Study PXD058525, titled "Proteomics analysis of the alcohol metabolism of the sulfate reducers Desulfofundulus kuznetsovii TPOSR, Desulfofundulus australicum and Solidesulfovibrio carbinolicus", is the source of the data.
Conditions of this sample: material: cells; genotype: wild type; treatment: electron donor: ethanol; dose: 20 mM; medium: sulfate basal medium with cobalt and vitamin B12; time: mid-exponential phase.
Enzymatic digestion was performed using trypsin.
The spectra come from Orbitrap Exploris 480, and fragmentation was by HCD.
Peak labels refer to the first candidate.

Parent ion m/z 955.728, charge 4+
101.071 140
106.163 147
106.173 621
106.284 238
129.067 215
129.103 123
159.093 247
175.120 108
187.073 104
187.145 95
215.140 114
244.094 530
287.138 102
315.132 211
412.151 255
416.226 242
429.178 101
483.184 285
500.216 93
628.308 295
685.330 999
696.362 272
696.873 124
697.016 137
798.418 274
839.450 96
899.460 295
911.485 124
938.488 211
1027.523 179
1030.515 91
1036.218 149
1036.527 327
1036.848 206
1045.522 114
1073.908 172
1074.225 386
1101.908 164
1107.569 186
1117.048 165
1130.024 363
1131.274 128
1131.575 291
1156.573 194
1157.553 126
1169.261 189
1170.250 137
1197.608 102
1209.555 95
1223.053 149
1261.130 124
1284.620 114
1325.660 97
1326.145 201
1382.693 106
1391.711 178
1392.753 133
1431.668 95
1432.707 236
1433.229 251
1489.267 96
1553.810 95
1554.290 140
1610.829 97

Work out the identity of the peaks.
- 175.120: y1 +R
- 416.226: y4 +GSP
- 628.308: y6 +PD
- 685.330: y7 +G
- 798.418: y8 +I
- 899.460: y9 +T
- 1027.523: y10 +Q
- 1156.573: y11 +E
- 1284.620: y12 +Q
- 1431.668: y13 +F
- 1261.130: y24²⁺
- 1325.660: y25²⁺ +E
- 1432.707: y27²⁺ +TL
- 1489.267: y28²⁺ +L
- 1553.810: y29²⁺ +E
- 1107.569: y31³⁺ +TL
- 1169.261: y33³⁺ +NA
- 129.067: b2 +GA
- 244.094: b3 +D
- 315.132: b4 +A
- 429.178: b5 +N
- 500.216: b6 +A
- 1045.522: b21²⁺
- 412.151: b5-NH3
- 483.184: b6-NH3
- 1036.527: b21-H2O²⁺
- 101.071: a2
- 287.138: a4
- 187.073: internal AD
- 187.145: internal TL-CO
- 215.140: internal TL

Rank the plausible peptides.
GADANATLELTLEEAYKGGGKEVAFQEQTIGPDGSPR [99%]

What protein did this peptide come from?
Molecular chaperone DnaJ (C3Y92_06820, A0A4V0YQN9, Solidesulfovibrio carbinolicus), residues 158 to 194.

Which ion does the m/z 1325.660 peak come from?
Identity of m/z 1325.660: y25²⁺ - the last 25 residues (EEAYKGGGKEVAFQEQTIGPDGSPR), charge 2+.